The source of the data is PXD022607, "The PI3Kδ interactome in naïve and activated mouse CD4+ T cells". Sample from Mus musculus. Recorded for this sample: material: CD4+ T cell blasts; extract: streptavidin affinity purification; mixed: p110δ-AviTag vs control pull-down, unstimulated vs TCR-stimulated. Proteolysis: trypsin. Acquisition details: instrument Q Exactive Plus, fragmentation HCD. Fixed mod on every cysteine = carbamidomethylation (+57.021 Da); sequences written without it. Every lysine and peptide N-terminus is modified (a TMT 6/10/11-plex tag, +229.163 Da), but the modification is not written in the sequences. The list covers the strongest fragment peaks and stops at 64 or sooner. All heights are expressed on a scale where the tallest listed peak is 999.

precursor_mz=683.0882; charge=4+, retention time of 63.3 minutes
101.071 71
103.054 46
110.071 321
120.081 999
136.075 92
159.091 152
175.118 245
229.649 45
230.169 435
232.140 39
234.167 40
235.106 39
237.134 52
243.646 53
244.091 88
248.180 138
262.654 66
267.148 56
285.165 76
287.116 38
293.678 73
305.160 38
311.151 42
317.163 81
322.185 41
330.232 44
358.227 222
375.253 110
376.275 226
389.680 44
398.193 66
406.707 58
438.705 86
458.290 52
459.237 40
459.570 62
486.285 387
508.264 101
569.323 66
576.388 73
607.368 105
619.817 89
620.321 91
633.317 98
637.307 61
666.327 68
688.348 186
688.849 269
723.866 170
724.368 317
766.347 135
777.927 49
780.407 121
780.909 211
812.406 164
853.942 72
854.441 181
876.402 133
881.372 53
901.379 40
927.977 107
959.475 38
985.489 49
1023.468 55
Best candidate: QQM[+15.9949]QDFFLAHKDEEWFR, 99%
Mods: oxidation on M3
Molecular formula: C119[13C]8H183N29[15N]2O34S
Calculated mass: 2728.3474 Da
Precursor mass error: -8.7 ppm
Explained intensity: 68%
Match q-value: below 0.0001
From protein: Serrate RNA effector molecule homolog (Srrt, Q99MR6)
Location: 182-198
Order taken from the database: Q4-D5
Peak labels:
ion	m/z
Imm-F	120.081
intact tag	230.169
b2+	486.285
Imm-H	110.071
y8++ M+1	688.849
y1+	175.118
b1+	358.227
y10++ M+1	780.909
y8++	688.348
y9++	723.866
b5-CH4SO+	812.406
Imm-W	159.091
y5+	766.347
b5+	876.402
y10++	780.407
y3+	508.264
b3+	633.317
y7++ M+1	620.321
y7++	619.817
int(QD)	244.091
y11++	853.942
Imm-Q	101.071
b3-CH4SO+	569.323
y8+++ M+1	459.570
y4+	637.307
b6+	1023.468
y6+	881.372
a2+	458.290
a1+	330.232
y2+	322.185
y8+++	459.237
b6-CH4SO+	959.475
y2-NH3+	305.160